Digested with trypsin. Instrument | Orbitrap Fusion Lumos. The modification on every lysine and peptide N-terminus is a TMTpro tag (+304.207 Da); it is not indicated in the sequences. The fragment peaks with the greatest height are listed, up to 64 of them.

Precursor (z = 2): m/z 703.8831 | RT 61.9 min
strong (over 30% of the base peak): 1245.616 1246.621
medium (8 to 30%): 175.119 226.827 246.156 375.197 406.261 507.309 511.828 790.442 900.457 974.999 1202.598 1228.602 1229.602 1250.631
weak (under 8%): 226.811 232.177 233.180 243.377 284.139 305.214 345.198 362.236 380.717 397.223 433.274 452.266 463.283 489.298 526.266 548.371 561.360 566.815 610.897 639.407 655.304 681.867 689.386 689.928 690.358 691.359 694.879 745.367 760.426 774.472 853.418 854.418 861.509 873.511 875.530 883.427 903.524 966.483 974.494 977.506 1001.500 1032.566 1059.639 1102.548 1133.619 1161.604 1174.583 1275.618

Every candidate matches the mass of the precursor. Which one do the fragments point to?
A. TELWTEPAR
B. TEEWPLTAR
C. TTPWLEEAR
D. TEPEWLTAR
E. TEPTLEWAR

Select C (TTPWLEEAR). Number of matched b and y ions: 5 for A, 5 for B, 11 for C, 5 for D and 5 for E.

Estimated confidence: very strong, 99%
Assignments: 175.119 y1 +R | 246.156 y2 +A | 375.197 y3 +E | 900.457 y7 | 1001.500 y8 +T | 406.261 b1 +T | 507.309 b2 +T | 790.442 b4 +PW | 903.524 b5 +L | 1032.566 b6 +E | 1161.604 b7 +E | 883.427 y7-17 | 489.298 b2-18 | 875.530 a5 | 1133.619 a7 | 694.879 parent-18(2+) | 397.223 int(PWL) | 526.266 int(PWLE) | 655.304 int(PWLEE) | 305.214 cleaved tag